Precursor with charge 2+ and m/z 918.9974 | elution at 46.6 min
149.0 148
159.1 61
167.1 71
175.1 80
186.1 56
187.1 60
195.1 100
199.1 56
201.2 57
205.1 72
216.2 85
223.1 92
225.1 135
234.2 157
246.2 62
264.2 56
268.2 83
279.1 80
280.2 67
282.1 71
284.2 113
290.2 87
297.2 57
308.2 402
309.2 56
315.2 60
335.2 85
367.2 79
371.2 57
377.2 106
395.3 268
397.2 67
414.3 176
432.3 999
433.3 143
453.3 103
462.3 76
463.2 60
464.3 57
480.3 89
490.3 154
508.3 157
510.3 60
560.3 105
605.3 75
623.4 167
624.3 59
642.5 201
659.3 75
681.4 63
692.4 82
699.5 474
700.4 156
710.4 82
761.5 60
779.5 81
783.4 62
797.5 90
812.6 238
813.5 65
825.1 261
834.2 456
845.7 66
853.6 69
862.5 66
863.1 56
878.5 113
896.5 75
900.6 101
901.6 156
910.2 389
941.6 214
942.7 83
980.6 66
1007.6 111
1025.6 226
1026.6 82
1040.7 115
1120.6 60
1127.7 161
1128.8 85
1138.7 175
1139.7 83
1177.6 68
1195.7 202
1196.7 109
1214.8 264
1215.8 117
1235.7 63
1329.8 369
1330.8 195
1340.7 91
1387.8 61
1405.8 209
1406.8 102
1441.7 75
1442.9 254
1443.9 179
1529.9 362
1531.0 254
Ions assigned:
234.2  y2+ +SK
335.2  y3+ +T
432.3  y4+ +P
642.5  y6+ +PL
699.5  y7+ +G
812.6  y8+ +L
941.6  y9+ +E
1040.7  y10+ +V
1127.7  y11+ +S
1214.8  y12+ +S
1329.8  y13+ +D
1442.9  y14+ +L
1529.9  y15+ +S
834.2  y16++ +H
862.5  y17++ +G
308.2  b3+ +IGH
395.3  b4+ +S
508.3  b5+ +L
623.4  b6+ +D
710.4  b7+ +S
797.5  b8+ +S
896.5  b9+ +V
1025.6  b10+ +E
1138.7  b11+ +L
1195.7  b12+ +G
1405.8  b14+ +PL
216.2  y2-H2O+
414.3  y4-H2O+
681.4  y7-H2O+
462.3  y9-H2O++
825.1  y16-H2O++
290.2  b3-H2O+
377.2  b4-H2O+
490.3  b5-H2O+
605.3  b6-H2O+
692.4  b7-H2O+
779.5  b8-H2O+
878.5  b9-H2O+
1007.6  b10-H2O+
1120.6  b11-H2O+
1177.6  b12-H2O+
1387.8  b14-H2O+
367.2  a4+
480.3  a5+
910.2  precursor-H2O++
433.3  y4+ 13C
624.3  b6+ 13C
700.4  y7+ 13C
813.5  y8+ 13C
942.7  y9+ 13C
1026.6  b10+ 13C
1128.8  y11+ 13C
1139.7  b11+ 13C
1215.8  y12+ 13C
1330.8  y13+ 13C
1406.8  b14+ 13C
1443.9  y14+ 13C
1531.0  y15+ 13C
Proposed peptide: IGHSLDSSVELGPLPTSK
Match probability: 0.99
Formula: C80H133N21O28; Calculated mass: 1835.9629 Da; Intensity explained: 76%; Bond coverage: 15 of 17; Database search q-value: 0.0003; Protein match: Aldehyde dehydrogenase domain-containing protein (Tb08.6H23.40, Q57U66); Protein's organism: Trypanosoma brucei; Measured neutral mass: 1835.980 Da; Order taken from the database: P13-L14, S17-K18

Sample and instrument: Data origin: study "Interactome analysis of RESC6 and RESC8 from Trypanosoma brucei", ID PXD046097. Sample organism: Trypanosoma brucei. Sample conditions: strain: procyclic form 29-13; material: mitochondrial extract; extract: streptavidin pulldown of biotinylated proteins; genotype: RESC8-TurboID, RESC14 RNAi. Cleaved with trypsin. Spectra were recorded on Orbitrap Fusion Lumos using HCD fragmentation. Expect fragment mass errors of up to 0.5 m/z.